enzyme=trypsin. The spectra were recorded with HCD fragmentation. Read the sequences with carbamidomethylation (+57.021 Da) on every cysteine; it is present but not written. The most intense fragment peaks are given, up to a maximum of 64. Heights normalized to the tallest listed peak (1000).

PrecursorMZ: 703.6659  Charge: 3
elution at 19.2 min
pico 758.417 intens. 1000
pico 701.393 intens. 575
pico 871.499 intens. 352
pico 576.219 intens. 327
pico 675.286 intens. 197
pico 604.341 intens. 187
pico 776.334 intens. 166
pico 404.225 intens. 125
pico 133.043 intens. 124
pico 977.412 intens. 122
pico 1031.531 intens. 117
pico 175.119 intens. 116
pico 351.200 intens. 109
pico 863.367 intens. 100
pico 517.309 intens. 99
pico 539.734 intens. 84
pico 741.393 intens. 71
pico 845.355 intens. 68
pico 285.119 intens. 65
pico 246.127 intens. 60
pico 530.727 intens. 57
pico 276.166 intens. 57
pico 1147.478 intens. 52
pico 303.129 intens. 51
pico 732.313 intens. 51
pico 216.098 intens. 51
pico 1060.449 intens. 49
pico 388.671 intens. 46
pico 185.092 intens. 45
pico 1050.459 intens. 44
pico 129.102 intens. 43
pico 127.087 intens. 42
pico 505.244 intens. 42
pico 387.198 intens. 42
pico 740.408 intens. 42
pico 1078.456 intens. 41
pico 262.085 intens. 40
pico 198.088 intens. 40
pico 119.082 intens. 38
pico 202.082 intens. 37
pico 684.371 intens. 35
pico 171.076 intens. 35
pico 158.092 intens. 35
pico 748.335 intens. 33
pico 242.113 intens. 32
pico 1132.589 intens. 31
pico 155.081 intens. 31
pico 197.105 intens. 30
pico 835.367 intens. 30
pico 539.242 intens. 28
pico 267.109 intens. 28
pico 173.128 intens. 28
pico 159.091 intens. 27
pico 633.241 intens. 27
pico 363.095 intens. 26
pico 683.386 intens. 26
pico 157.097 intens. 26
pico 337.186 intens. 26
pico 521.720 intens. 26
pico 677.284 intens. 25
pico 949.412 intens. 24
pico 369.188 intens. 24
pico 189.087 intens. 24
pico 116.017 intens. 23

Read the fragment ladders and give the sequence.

The neutral mass calculated from the precursor m/z 703.6659 and charge 3+ is 2107.976 Da.

y series | from C-terminus | start H2O + H+ (19.018):
y1 175.119: +156.101 = R
y2 276.166: +101.047 = T
y3 404.225: +128.059 = Q
y4 517.309: +113.084 = L/I
y5 604.341: +87.032 = S
y6 701.393: +97.052 = P
y7 758.417: +57.024 = G
y8 871.499: +113.082 = L/I
y9 1031.531: +160.032 = C(+57.02)
Between the last y ion and the whole peptide (MH+): 1077.45 = residues left unassigned

The b ions, taken from the N-terminus, build up from a proton (1.007):
b? 576.219: +575.212 = residues left unassigned
b? 675.286: +99.067 = V
b? 776.334: +101.048 = T
b? 863.367: +87.033 = S
b? 977.412: +114.045 = N
b? 1078.456: +101.044 = T

Sequence with mass gaps: <gap 575.212>VTSNTCLGPSLQTR. L = Leu or Ile.

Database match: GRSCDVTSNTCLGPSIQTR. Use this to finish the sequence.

575.212 Da is GRSC(cam)D, whose residues add up to 575.212.
Total: 2107.974 Da calculated, 2107.976 Da from the precursor.

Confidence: firm
What each peak is:
127.087 → int. GP-CO
133.043 → imm(C(cam))
155.081 → int. GP
157.097 → int. PS-CO
158.092 → y(1)-NH3+
171.076 → int. TS-H2O
175.119 → y(1)+
185.092 → int. PS
189.087 → int. TS
197.105 → b(2)-NH3+
198.088 → int. NT-H2O
202.082 → int. SN
216.098 → int. NT
242.113 → int. GPS
262.085 → int. TC
276.166 → y(2)+
285.119 → int. TSN-H2O
303.129 → int. TSN
351.200 → y(6)++
363.095 → int. SCD
387.198 → y(3)-NH3+
388.671 → b(7)++
404.225 → y(3)+
517.309 → y(4)+
530.727 → b(10)-H2O++
539.734 → b(10)++
576.219 → b(5)+
604.341 → y(5)+
675.286 → b(6)+
683.386 → y(6)-H2O+
684.371 → y(6)-NH3+
701.393 → y(6)+
740.408 → y(7)-H2O+
741.393 → y(7)-NH3+
748.335 → a(7)+
758.417 → y(7)+
776.334 → b(7)+
835.367 → a(8)+
845.355 → b(8)-H2O+
863.367 → b(8)+
871.499 → y(8)+
949.412 → a(9)+
977.412 → b(9)+
1031.531 → y(9)+
1050.459 → a(10)+
1060.449 → b(10)-H2O+
1078.456 → b(10)+